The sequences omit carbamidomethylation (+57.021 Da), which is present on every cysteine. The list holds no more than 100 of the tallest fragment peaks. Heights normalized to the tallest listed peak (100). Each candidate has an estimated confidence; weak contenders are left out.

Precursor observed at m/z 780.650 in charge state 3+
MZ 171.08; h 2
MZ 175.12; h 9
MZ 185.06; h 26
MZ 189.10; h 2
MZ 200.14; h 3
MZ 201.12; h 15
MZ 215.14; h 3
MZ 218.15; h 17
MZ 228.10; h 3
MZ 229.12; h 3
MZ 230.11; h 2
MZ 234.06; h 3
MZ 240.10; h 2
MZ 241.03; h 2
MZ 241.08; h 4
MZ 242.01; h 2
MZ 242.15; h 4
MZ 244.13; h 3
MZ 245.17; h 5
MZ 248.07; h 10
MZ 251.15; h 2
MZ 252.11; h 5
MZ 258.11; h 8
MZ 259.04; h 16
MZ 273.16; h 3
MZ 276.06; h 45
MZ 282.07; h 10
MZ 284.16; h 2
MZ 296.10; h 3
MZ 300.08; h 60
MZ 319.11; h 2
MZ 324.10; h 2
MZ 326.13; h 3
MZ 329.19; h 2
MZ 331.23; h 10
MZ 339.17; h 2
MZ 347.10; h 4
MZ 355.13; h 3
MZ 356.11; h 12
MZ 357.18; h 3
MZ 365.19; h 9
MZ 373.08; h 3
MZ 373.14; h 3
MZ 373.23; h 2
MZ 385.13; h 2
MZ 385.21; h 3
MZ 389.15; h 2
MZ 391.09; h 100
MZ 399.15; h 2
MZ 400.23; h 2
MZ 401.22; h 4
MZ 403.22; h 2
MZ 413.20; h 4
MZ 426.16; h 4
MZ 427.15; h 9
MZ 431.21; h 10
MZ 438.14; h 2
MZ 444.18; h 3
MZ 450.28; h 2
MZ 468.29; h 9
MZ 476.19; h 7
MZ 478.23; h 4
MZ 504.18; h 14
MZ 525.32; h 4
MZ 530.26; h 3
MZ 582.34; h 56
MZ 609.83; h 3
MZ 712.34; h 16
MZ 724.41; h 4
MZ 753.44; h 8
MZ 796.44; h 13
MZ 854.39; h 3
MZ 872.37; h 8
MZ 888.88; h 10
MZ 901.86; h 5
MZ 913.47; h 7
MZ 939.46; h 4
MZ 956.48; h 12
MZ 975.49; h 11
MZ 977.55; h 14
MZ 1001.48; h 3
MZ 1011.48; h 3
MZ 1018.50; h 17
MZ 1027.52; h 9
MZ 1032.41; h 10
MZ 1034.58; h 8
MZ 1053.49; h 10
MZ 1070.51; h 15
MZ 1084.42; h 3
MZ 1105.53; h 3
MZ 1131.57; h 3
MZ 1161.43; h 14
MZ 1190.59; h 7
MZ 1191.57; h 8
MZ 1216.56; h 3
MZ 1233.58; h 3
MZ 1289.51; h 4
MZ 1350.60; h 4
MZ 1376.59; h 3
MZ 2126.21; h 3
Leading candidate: DCDLQEDACYNCGR[Deamidated]GGHIAK
ID confidence: 90%
Elemental formula: C92H142N30O36S3 | Explained intensity: 49% | Cleavages seen: 12 of 19 | Protein match: CCHC-type zinc finger nucleic acid binding protein (CNBP, P62633) | Precursor neutral mass: 2338.928 Da | Order not fixed by the main ion series: D1-C2, Q5-C9, G13-R14, A19-K20
Fragment ions: b3 = 391.09 | y6 = 582.34 | b2 = 276.06 | y2 = 218.15 | y10 = 1070.51 | y2-NH3 = 201.12 | b4 = 504.18 | y8 = 796.44 | y9 = 956.48 | y10-NH3 = 1053.49 | y3 = 331.23 | a2 = 248.07 | int GGHI = 365.19 | y4 = 468.29 | int QE = 258.11 | int GGH = 252.11 | int DAC = 347.10 | int LQ = 242.15 | y5 = 525.32 | y9-NH3 = 939.46 | int DL = 229.12 | y11 = 1233.58 | int QED = 373.14 | y2-H2O = 200.14 | int DLQ = 357.18 | int QED-H2O = 355.13 | y11-NH3 = 1216.56 | int CY-CO = 296.10 | y12-NH3 = 1376.59 | int QEDA = 444.18 | b3-H2O = 373.08 | int HI = 251.15 | int QE-H2O = 240.10 | int QE-CO = 230.11 | int CY = 324.10

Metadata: The sample under study is from Homo sapiens. Conditions of this sample: material: colon mucosa biopsy (sigmoid); clinical group: ulcerative colitis (non-inflamed tissue); method: nanoLC C18, Q Exactive Plus, positive DDA, label-free. The protein sample was treated with trypsin for digestion. Fragmentation by HCD.